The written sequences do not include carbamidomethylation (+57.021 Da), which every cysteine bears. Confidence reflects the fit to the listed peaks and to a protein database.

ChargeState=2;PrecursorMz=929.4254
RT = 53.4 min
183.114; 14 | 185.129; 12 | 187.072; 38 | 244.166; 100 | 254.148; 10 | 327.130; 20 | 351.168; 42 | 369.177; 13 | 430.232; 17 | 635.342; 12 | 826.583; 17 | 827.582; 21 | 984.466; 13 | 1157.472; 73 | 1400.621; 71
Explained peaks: b2 187.07, y2 244.17, b4-H2O 369.18, y5 635.34, y8 984.47, y12 1400.62
Suggested sequence: EGLSAPMGMGYEYLDPK
Probability: 90%
PTMs: none | Chemical formula: C82H124N18O27S2 | Theoretical neutral mass: 1856.8325 Da | Cleavages seen: 5 of 16 | Protein match: Zinc metalloprotease (CCNA_02914, A0A0H3CAA6) | Neutral mass: 1856.836 Da | Order taken from the database: E1-G2, L3-A5, P6-M9, G10-E12, Y13-D15, P16-K17

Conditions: This sample is of Caulobacter vibrioides origin. Sample conditions: strain: NA1000 derivative; material: cells; extract: anti-FLAG co-immunoprecipitation after formaldehyde crosslinking. The protease used was trypsin. The instrument was Q Exactive Plus, and the fragmentation method was HCD.